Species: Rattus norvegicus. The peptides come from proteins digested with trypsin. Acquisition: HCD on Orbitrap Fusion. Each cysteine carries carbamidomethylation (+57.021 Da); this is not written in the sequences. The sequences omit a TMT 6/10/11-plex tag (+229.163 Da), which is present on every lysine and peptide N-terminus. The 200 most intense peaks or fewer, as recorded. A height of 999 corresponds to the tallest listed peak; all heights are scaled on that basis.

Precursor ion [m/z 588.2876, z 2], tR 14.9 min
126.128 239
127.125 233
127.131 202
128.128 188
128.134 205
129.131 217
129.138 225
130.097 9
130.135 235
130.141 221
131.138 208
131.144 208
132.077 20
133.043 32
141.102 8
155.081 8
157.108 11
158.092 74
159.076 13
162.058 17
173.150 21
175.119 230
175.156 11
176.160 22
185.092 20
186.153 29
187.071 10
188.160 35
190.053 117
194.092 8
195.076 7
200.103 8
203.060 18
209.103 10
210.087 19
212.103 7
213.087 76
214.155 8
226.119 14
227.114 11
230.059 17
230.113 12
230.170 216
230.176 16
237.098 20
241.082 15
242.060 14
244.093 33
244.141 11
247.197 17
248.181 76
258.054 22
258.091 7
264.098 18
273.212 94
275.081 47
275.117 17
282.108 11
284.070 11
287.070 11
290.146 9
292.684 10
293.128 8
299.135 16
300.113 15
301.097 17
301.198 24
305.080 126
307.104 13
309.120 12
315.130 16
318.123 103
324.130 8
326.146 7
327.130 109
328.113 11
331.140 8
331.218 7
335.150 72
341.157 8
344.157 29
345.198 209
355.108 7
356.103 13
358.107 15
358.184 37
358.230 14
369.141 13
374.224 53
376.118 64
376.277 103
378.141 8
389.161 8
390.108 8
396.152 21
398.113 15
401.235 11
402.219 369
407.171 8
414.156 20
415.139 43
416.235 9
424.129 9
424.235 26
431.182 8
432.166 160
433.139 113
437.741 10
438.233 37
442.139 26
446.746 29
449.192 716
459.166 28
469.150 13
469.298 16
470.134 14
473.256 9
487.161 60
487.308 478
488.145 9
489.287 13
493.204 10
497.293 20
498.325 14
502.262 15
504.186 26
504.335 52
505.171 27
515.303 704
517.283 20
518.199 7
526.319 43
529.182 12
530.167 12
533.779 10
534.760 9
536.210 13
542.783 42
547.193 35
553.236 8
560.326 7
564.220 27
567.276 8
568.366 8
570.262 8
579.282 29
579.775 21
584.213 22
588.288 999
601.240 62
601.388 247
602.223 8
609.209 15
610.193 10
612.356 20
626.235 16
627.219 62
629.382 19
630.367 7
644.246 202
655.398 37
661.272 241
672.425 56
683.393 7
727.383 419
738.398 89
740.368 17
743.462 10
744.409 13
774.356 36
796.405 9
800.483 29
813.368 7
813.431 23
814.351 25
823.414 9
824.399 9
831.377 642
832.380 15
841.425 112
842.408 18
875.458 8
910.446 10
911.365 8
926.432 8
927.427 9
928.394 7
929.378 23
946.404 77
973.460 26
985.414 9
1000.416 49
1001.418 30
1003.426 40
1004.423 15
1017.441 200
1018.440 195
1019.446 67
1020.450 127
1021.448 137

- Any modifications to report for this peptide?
  Modifications to report: none.

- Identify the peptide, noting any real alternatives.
  DGLPDNCR
Confidence: near certain

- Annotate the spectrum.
  y1+ (175.119); y2+ (335.150); y3+ (449.192); y4+ (564.220); y5+ (661.272); y5++ (331.140); y6+ (774.356); y7+ (831.377); b1+ (345.198); b2+ (402.219); b3+ (515.303); b4+ (612.356); b5+ (727.383); b6+ (841.425); y1-H2O+ (157.108); y1-NH3+ (158.092); y2-NH3+ (318.123); y3-H2O+ (431.182); y3-NH3+ (432.166); y4-NH3+ (547.193); y5-NH3+ (644.246); y7-H2O+ (813.368); y7-NH3+ (814.351); b3-H2O+ (497.293); b6-H2O+ (823.414); b6-NH3+ (824.399); a2+ (374.224); a3+ (487.308); a6+ (813.431); p-H2O++ (579.282); p-NH3++ (579.775); p++ (588.288); int. PD-CO (185.092); int. PD (213.087); int. NC (275.081); int. PDN (327.130); int. DNC (390.108); int. PDNC (487.161); imm(C(cam)) (133.043); intact tag (230.170); reporter ion (126.128); reporter ion (127.125); reporter ion (127.131); reporter ion (128.128); reporter ion (128.134); reporter ion (129.131); reporter ion (129.138); reporter ion (130.135); reporter ion (130.141); reporter ion (131.138); reporter ion (131.144); y7+ M+1 (832.380)